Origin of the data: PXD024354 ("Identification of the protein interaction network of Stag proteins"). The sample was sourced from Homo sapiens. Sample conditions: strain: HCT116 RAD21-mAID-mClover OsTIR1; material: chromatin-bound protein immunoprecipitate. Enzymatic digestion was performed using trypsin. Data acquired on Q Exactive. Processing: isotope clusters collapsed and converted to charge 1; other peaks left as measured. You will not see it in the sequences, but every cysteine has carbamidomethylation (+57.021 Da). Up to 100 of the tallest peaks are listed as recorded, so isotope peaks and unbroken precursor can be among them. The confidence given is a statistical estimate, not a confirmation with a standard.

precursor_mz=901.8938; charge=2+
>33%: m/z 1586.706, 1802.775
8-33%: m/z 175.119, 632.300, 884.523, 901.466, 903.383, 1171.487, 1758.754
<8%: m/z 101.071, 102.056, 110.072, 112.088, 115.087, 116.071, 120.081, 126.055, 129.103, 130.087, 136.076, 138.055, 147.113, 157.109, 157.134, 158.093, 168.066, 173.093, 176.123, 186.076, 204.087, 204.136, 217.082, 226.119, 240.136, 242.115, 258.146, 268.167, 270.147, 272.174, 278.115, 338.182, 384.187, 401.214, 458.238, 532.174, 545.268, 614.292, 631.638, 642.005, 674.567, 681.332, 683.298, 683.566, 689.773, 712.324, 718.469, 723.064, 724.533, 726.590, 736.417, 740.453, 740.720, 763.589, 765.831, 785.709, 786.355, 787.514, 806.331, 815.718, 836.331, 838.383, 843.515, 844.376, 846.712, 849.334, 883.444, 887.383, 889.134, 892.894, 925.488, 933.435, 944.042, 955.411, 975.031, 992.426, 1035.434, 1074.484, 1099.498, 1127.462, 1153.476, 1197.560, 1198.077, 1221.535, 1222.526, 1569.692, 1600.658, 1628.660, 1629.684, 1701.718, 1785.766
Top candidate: TDYNASVSVPDSSGPER with a sodium ion in place of a proton (+21.982 Da) (unlocalised)
ID confidence: 0.40
Neutral mass: 1801.773 Da
Explained peaks:
E immonium	102.056
R-NH3 immonium	112.088
Y immonium	136.076
y1-H2O	157.109
y1-NH3	158.093
y1	175.119
y1+i	176.123
b2	217.082
internal ASV-H2O	240.136
internal SGP	242.115
internal ASV	258.146
y3-NH3	384.187
y3	401.214
y4	458.238
y5	545.268
y6-H2O	614.292
y6	632.300
y14^2	712.324
y8-NH3	849.334
p-H2O^2	892.894
y10-NH3	1035.434
b11-H2O	1153.476
b11	1171.487
y12-NH3	1221.535
y15-NH3	1569.692
y15	1586.706
b16	1628.660
y16	1701.718
p	1802.775